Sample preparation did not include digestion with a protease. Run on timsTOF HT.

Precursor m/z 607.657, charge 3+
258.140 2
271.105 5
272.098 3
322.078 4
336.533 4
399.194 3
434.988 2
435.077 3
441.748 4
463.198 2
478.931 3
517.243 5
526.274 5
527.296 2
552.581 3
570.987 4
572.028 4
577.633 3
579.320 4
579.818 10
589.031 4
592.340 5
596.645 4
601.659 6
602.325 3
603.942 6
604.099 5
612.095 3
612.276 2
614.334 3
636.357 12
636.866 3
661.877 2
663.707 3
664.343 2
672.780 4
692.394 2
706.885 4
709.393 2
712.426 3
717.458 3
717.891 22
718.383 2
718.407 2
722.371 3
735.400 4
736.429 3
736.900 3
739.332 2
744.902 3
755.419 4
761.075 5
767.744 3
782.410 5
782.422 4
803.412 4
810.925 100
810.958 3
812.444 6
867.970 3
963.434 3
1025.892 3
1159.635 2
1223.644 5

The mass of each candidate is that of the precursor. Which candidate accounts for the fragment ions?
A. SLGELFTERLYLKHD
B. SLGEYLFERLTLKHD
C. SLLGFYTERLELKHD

Option B. Totals of matched b and y ions: 6 for A, 8 for B and 4 for C.

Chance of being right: 0.99
Identified fragments:
- b3, 258.140
- y2, 271.105
- y3, 399.194
- y9^2+, 579.818
- p-18^3+, 601.659
- y10^2+, 636.357
- y6-17, 709.393
- y11^2+, 717.891
- y12^2+, 782.410
- y13^2+, 810.925